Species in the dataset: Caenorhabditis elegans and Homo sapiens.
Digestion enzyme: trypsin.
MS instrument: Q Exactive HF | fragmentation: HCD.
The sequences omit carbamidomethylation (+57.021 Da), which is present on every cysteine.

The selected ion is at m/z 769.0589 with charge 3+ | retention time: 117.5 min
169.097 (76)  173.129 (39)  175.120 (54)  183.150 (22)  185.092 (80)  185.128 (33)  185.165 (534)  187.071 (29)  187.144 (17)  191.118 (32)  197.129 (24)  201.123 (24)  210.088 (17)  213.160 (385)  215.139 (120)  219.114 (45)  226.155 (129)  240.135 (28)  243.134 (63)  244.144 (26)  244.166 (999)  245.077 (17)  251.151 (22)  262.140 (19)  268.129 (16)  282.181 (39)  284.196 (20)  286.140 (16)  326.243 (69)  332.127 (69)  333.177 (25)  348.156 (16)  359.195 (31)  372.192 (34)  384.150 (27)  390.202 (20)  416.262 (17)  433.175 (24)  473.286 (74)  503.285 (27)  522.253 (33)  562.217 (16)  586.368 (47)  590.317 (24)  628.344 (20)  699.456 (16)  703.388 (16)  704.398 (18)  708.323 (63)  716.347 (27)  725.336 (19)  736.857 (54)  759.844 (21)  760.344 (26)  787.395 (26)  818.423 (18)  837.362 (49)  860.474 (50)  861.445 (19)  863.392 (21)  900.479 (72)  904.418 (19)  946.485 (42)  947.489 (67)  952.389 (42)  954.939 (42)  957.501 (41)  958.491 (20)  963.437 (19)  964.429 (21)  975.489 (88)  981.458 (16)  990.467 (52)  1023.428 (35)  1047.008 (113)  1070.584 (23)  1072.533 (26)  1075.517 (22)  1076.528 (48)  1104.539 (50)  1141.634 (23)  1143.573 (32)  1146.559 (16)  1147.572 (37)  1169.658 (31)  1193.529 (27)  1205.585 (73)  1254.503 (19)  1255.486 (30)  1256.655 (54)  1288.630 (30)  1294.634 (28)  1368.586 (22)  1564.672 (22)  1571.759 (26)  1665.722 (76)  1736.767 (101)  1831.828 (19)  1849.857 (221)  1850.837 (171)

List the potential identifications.
LVLATTLREDGLADEGEYDPK
Confidence in the match: firm, 99%

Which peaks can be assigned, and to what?
* 185.128 = LA internal
* 185.165 = a2+
* 187.071 = AD internal
* 187.144 = TL-CO internal
* 197.129 = TL-H2O internal
* 213.160 = b2+
* 215.139 = TL internal
* 226.155 = y2-H2O+
* 244.166 = y2+
* 245.077 = ED internal
* 284.196 = VLA internal
* 286.140 = DGL internal
* 326.243 = b3+
* 359.195 = y3+
* 522.253 = y4+
* 708.323 = y6+
* 837.362 = y7+
* 904.418 = y16++
* 952.389 = y8+
* 954.939 = y17++
* 981.458 = y18-H2O++
* 990.467 = y18++
* 1023.428 = y9+
* 1047.008 = y19++
* 1169.658 = b11+
* 1193.529 = y11+

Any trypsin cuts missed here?
Yes, 1: after R8.

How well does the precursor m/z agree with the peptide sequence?
The calculated m/z equals 769.0568; accordingly, the error equals +2.8 ppm.